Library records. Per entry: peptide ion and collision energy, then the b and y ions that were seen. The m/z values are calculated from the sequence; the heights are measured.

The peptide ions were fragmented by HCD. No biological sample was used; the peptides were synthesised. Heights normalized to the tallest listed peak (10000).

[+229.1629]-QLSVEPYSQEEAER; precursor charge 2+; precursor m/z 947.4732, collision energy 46
175.119 | 6699 [y1]
304.162 | 600 [y2]
358.229 | 10000 [b1]
375.199 | 2000 [y3]
471.313 | 3999 [b2]
504.241 | 1400 [y4]
558.345 | 5698 [b3]
633.284 | 400 [y5]
657.413 | 1899 [b4]
761.342 | 300 [y6]
786.456 | 3000 [b5]
848.374 | 400 [y7]
883.509 | 200 [b6]
1011.438 | 100 [y8]
1046.572 | 100 [b7]
1108.491 | 1000 [y9]
1237.533 | 100 [y10]

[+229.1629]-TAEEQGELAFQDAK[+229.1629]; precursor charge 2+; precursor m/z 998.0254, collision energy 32
331.218 | 2000 [b1]
376.276 | 2700 [y1]
402.255 | 1500 [b2]
447.313 | 10000 [y2]
531.298 | 2800 [b3]
562.340 | 1899 [y3]
660.340 | 2700 [b4]
690.398 | 1801 [y4]
788.399 | 2100 [b5]
837.467 | 2300 [y5]
845.420 | 900 [b6]
908.504 | 2200 [y6]
974.463 | 3000 [b7]
1021.588 | 1400 [y7]
1087.547 | 2000 [b8]
1150.631 | 400 [y8]
1158.584 | 1899 [b9]
1207.652 | 1400 [y9]
1305.652 | 700 [b10]
1335.711 | 700 [y10]
1433.711 | 400 [b11]
1464.753 | 600 [y11]
1548.738 | 1899 [b12]
1593.796 | 300 [y12]
1619.775 | 300 [b13]
1664.833 | 400 [y13]

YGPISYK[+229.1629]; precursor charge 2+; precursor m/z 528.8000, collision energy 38
221.092 | 300 [b2]
318.145 | 600 [b3]
376.276 | 2900 [y1]
418.758 | 600 [y5^2]
539.339 | 3401 [y2]
626.371 | 10000 [y3]
739.455 | 1700 [y4]
836.508 | 300 [y5]
893.529 | 200 [y6]

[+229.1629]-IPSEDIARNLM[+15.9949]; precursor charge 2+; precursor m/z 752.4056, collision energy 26
166.053 | 200 [y1]
343.254 | 8799 [b1]
393.180 | 100 [y3]
549.281 | 200 [y4]
556.319 | 600 [b8^2]
581.282 | 600 [y10^2]
613.341 | 500 [b9^2]
620.318 | 100 [y5]
656.382 | 700 [b4]
669.883 | 1801 [b10^2]
733.403 | 2700 [y6]
771.409 | 3201 [b5]
848.429 | 400 [y7]
884.493 | 300 [b6]
955.530 | 300 [b7]
1064.504 | 200 [y9]
1161.557 | 10000 [y10]

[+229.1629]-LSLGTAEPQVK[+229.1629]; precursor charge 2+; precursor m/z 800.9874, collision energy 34
343.254 | 3999 [b1]
376.276 | 4600 [y1]
430.286 | 3201 [b2]
475.344 | 1801 [y2]
543.370 | 2000 [b3]
600.392 | 1300 [b4]
603.403 | 300 [y3]
700.456 | 10000 [y4]
701.440 | 3301 [b5]
772.477 | 2000 [b6]
829.498 | 1200 [y5]
900.535 | 1200 [y6]
901.519 | 5801 [b7]
998.572 | 200 [b8]
1001.583 | 600 [y7]
1058.604 | 1801 [y8]
1126.631 | 900 [b9]
1171.688 | 700 [y9]
1225.699 | 700 [b10]
1258.720 | 1700 [y10]

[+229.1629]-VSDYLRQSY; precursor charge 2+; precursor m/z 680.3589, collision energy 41
182.081 | 1300 [y1]
269.113 | 500 [y2]
329.239 | 1600 [b1]
397.172 | 200 [y3]
416.271 | 600 [b2]
482.277 | 1100 [b6^2]
531.298 | 10000 [b3]
553.273 | 600 [y4]
589.822 | 200 [b8^2]
666.357 | 3101 [y5]
694.361 | 5801 [b4]
807.445 | 1700 [b5]
829.420 | 3899 [y6]
944.447 | 300 [y7]
963.546 | 200 [b6]
1031.479 | 1100 [y8]

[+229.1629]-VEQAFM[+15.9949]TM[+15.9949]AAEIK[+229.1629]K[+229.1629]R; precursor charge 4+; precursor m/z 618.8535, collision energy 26
175.119 | 1111 [y1]
334.911 | 2222 [y4^3]
507.978 | 3333 [y9^3]
556.990 | 3333 [y10^3]
586.340 | 3333 [b3]
601.903 | 3333 [y6^2]
606.012 | 3333 [y11^3]
637.421 | 6665 [y7^2]
657.377 | 10000 [b4]
710.939 | 2222 [y8^2]
761.463 | 6665 [y9^2]
804.445 | 3333 [b5]
834.981 | 2222 [y10^2]

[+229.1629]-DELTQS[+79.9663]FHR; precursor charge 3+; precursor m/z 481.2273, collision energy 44
156.593 | 400 [y2^2]
175.119 | 3401 [y1]
312.178 | 1200 [y2]
345.197 | 4399 [b1]
459.246 | 700 [y3]
474.240 | 10000 [b2]
587.324 | 1899 [b3]
688.371 | 200 [b4]

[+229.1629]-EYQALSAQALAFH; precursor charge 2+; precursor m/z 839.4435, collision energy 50
156.077 | 10000 [y1]
303.145 | 800 [y2]
359.213 | 4099 [b1]
374.182 | 100 [y3]
522.276 | 2600 [b2]
650.335 | 4600 [b3]
721.372 | 3501 [b4]
834.456 | 900 [b5]
921.488 | 500 [b6]
992.525 | 100 [b7]

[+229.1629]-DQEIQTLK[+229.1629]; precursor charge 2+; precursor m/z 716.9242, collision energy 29
345.197 | 8398 [b1]
376.276 | 10000 [y1]
473.256 | 3101 [b2]
489.360 | 3799 [y2]
590.407 | 5498 [y3]
602.298 | 8799 [b3]
715.382 | 6401 [b4]
718.466 | 7002 [y4]
831.550 | 5801 [y5]
843.441 | 4399 [b5]
944.489 | 2900 [b6]
960.593 | 2700 [y6]
1057.573 | 3501 [b7]
1088.651 | 3701 [y7]